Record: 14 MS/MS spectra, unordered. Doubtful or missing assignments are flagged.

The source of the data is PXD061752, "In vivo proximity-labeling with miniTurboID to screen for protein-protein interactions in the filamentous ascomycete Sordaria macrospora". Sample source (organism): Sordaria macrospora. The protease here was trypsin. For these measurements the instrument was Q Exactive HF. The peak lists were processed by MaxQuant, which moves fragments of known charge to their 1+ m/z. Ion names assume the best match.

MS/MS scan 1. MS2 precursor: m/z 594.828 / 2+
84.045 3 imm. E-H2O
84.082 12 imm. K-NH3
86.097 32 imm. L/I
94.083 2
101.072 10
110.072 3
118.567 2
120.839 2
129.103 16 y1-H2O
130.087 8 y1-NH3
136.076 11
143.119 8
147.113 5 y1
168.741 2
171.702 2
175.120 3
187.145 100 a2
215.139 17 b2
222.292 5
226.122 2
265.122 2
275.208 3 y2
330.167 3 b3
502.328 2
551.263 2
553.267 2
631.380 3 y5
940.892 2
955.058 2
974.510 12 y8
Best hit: TLDDIELNKK, near certain
Elemental formula: C51H89N13O19
Matched intensity: 77%
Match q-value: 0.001
Organism: Sordaria macrospora
Precursor neutral mass: 1187.641 Da

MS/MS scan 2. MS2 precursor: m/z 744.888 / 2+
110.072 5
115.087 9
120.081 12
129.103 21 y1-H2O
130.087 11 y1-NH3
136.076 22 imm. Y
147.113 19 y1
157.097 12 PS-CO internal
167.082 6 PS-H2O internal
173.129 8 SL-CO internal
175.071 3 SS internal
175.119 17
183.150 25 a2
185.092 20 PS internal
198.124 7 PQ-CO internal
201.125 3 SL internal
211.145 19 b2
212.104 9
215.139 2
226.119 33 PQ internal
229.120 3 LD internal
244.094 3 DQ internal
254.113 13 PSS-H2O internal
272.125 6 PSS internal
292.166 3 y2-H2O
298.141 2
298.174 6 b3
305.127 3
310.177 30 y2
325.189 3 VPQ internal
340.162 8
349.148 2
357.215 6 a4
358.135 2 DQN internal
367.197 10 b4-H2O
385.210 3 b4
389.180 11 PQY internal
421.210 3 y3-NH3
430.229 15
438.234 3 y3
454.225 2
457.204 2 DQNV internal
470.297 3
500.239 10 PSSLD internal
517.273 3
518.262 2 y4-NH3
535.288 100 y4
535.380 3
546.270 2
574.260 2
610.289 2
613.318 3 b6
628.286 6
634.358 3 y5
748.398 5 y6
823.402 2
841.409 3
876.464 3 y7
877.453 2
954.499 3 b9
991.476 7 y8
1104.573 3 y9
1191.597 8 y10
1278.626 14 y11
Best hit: LPSSLDQNVPQYK, near certain
Elemental formula: C66H105N17O22
Matched intensity: 81%
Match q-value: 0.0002
Organism: Sordaria macrospora
Precursor neutral mass: 1487.761 Da

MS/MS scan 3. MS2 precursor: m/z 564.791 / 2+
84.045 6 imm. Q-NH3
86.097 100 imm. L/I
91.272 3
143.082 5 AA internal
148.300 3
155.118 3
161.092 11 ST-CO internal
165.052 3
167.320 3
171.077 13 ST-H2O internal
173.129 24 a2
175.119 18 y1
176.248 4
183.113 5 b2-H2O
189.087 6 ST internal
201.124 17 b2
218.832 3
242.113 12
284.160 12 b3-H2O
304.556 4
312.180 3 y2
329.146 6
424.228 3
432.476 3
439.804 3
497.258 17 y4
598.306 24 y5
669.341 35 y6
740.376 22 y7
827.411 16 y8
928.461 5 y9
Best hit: ISTSAATGQHR, near certain
Elemental formula: C45H77N17O17
Matched intensity: 87%
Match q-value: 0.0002
Organism: Sordaria macrospora
Precursor neutral mass: 1127.567 Da

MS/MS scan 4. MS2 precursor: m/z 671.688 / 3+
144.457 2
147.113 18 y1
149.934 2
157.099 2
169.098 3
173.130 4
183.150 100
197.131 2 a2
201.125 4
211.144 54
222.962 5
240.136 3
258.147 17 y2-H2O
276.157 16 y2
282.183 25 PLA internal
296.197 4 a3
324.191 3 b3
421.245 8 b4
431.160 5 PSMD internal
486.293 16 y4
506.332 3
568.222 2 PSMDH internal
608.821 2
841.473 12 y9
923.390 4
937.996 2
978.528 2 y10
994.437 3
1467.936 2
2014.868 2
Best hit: (-17.03)-QLVPLAPSMDHGLGGAPIEK, very likely
Elemental formula: C90H145N23O27S
Matched intensity: 40%
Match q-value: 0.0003
Organism: Sordaria macrospora
Precursor neutral mass: 2012.042 Da

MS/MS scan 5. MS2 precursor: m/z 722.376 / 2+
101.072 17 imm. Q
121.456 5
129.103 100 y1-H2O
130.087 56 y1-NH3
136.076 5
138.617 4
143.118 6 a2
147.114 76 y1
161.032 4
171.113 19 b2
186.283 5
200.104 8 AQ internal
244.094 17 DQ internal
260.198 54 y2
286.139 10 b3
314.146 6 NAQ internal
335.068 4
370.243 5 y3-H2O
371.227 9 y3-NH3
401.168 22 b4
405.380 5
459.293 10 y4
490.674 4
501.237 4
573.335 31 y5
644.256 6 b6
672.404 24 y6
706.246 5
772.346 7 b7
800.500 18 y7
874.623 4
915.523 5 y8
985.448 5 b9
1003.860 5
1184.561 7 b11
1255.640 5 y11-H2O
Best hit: LGDDQDKVNAQLK, near certain
Elemental formula: C60H102N18O23
Matched intensity: 90%
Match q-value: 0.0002
Organism: Sordaria macrospora
Precursor neutral mass: 1442.737 Da

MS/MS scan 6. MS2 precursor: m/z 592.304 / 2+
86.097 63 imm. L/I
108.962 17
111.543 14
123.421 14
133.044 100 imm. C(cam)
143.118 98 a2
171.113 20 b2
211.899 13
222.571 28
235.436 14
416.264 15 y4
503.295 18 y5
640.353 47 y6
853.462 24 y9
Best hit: GLC(+57.02)GGVHSGLAR, very likely
Elemental formula: C48H82N18O15S
Matched intensity: 79%
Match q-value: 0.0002
Organism: Sordaria macrospora
Precursor neutral mass: 1182.593 Da

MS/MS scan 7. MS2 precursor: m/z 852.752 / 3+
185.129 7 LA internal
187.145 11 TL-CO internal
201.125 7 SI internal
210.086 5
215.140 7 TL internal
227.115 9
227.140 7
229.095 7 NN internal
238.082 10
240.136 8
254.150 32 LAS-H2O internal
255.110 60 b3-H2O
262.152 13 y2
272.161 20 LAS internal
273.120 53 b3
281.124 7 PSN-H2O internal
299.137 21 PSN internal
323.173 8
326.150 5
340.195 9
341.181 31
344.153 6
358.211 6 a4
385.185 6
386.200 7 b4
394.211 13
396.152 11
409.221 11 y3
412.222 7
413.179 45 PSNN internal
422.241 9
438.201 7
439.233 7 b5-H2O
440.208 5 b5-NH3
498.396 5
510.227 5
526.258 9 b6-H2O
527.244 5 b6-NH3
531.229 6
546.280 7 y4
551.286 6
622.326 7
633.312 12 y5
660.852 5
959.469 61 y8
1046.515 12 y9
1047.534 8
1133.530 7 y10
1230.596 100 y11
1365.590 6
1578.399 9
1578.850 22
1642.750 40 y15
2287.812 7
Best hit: GNTLASIASVPSNNPSSPTQSHFSR, very likely
Elemental formula: C107H170N34O39
Matched intensity: 71%
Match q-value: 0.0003
Organism: Sordaria macrospora
Precursor neutral mass: 2555.234 Da

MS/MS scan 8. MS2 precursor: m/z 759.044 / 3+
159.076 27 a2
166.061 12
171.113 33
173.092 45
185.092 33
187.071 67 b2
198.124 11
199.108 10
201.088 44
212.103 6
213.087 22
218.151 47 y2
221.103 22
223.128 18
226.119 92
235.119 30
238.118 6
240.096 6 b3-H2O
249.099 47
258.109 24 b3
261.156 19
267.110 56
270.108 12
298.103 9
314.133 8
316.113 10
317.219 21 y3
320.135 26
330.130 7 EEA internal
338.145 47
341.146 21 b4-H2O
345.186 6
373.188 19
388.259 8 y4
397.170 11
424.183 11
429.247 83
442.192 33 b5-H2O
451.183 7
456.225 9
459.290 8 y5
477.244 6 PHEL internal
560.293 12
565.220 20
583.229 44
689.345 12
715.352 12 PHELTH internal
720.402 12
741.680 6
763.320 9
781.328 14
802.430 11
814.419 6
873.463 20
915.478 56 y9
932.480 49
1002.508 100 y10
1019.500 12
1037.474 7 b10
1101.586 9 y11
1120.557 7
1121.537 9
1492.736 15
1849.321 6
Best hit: ADATTPHELTHVSPTEEAAVAK, very likely
Elemental formula: C97H155N27O36
Matched intensity: 31%
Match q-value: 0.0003
Organism: Sordaria macrospora
Precursor neutral mass: 2274.110 Da

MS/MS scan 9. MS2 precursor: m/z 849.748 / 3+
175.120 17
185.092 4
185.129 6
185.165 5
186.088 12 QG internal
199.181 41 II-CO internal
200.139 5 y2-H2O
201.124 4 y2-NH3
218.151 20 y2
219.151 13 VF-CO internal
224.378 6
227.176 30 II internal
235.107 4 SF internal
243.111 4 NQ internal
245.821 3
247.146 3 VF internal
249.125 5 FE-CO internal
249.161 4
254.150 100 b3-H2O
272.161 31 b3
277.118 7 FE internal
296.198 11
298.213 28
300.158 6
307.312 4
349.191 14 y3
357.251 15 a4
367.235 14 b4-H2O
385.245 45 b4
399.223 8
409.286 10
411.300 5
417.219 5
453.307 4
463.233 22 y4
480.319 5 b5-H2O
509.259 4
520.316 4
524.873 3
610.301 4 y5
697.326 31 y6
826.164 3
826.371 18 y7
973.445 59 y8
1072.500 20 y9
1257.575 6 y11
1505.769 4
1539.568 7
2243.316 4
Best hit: ASIILYGDGASNQGQVFESFNMAK, very likely
Elemental formula: C112H171N29O37S
Matched intensity: 77%
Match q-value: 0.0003
Organism: Sordaria macrospora
Precursor neutral mass: 2546.222 Da

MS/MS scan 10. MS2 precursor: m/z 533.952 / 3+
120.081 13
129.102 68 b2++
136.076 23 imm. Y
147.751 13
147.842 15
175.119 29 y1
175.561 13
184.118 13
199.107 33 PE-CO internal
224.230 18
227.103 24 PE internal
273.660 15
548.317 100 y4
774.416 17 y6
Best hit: KKPDDELPEPYLR, very likely
Elemental formula: C72H114N18O23
Matched intensity: 75%
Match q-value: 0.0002
Organism: Sordaria macrospora
Precursor neutral mass: 1598.834 Da

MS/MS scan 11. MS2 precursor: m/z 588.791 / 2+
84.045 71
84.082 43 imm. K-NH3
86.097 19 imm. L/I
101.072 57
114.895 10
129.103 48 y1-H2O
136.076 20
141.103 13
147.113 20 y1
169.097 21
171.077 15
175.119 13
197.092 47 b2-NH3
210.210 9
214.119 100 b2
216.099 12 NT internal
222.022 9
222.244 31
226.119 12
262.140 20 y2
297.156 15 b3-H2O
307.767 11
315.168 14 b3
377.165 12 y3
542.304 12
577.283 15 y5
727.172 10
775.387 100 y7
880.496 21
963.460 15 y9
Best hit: VNTSPTSIDDK, near certain
Elemental formula: C48H81N13O21
Matched intensity: 59%
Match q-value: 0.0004
Organism: Sordaria macrospora
Precursor neutral mass: 1175.567 Da

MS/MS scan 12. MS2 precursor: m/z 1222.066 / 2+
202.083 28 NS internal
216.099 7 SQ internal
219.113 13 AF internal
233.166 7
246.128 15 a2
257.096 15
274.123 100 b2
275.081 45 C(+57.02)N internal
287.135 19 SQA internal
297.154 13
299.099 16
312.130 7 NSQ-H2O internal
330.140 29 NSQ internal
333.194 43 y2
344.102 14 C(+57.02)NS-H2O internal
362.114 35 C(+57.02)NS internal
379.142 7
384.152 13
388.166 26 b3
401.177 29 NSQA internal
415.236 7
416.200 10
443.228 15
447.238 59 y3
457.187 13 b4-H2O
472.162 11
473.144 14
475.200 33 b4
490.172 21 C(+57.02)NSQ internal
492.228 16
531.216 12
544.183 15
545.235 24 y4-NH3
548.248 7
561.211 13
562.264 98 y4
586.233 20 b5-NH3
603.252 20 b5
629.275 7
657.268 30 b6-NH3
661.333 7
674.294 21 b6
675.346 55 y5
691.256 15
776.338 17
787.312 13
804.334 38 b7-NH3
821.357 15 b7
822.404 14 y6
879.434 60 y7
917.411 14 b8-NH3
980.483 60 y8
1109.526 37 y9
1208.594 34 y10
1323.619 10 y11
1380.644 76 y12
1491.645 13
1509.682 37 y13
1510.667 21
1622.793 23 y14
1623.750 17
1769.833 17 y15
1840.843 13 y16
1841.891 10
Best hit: LC(+57.02)NSQAFIEGDVETGFIDNWK, near certain
Elemental formula: C108H159N27O36S
Matched intensity: 80%
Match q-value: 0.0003
Organism: Sordaria macrospora
Precursor neutral mass: 2442.117 Da

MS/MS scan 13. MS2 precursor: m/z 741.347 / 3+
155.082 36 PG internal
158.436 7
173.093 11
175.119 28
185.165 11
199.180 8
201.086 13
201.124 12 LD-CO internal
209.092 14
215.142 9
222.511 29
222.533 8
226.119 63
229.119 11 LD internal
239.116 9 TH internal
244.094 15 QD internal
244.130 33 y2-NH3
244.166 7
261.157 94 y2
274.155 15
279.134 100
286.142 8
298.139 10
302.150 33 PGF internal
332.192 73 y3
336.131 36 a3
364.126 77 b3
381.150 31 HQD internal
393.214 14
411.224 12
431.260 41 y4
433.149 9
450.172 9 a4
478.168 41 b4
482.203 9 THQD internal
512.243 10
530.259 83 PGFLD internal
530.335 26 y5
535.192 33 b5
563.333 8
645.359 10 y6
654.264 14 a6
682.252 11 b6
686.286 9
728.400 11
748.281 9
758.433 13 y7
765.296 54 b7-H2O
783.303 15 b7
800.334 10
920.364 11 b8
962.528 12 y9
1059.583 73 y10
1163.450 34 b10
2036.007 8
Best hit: (-17.03)-QDHNGFTHQDPGFLDVVANK, near certain
Elemental formula: C98H140N28O32
Matched intensity: 68%
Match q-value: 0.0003
Organism: Sordaria macrospora
Precursor neutral mass: 2221.019 Da

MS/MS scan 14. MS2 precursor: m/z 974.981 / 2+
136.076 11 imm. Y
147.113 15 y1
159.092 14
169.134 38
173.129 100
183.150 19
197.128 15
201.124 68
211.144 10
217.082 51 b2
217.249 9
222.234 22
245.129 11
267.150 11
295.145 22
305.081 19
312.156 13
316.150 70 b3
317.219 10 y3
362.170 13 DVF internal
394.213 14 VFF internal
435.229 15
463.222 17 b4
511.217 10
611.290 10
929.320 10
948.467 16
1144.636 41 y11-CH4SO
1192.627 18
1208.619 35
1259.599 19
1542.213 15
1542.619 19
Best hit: TDVFFMPIAAQM(+15.99)TYGIK, likely; TDVFFM(+15.99)PIAAQMTYGIK, long shot
The doubt is over which residue is modified.
Organism: Sordaria macrospora
Precursor neutral mass: 1947.947 Da